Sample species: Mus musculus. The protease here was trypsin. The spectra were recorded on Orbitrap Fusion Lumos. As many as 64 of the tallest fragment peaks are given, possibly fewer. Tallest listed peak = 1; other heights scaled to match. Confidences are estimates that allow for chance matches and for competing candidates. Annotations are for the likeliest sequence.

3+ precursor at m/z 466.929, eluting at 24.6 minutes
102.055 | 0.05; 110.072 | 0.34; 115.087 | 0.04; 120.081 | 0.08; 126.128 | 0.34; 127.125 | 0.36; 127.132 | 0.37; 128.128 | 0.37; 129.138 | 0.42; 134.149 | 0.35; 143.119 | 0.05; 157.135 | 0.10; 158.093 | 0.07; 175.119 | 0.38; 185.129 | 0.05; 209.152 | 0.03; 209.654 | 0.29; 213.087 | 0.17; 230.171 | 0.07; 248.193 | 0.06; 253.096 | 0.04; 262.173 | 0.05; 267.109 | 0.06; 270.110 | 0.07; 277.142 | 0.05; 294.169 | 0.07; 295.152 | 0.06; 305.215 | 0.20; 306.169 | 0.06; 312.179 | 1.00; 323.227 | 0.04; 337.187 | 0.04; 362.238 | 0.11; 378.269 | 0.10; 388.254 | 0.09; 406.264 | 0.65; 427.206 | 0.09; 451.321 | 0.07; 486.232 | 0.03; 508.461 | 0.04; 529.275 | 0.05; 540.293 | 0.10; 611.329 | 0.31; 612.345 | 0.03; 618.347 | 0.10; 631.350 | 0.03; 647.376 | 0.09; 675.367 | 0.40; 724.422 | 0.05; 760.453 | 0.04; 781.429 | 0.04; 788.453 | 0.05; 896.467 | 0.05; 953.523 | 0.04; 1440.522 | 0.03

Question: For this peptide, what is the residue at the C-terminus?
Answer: Arginine, written R.

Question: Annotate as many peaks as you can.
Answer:
| m/z | ion |
|---|---|
| 175.12 | y1 +R |
| 312.18 | y2 +H |
| 540.29 | y4 +VE |
| 611.33 | y5 +A |
| 306.17 | y5^2 |
| 781.43 | y7 +VA |
| 158.09 | b3^2 +ASR |
| 618.35 | b6 +GFV |
| 788.45 | b8 +VA |
| 294.17 | y2-H2O |
| 295.15 | y2-NH3 |
| 612.35 | y11-NH3^2 |
| 760.45 | a8 |
| 102.06 | E immonium |
| 110.07 | H immonium |
| 120.08 | F immonium |

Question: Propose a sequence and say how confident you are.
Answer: ASRGFVVAAVEHR
Reliability: 0.98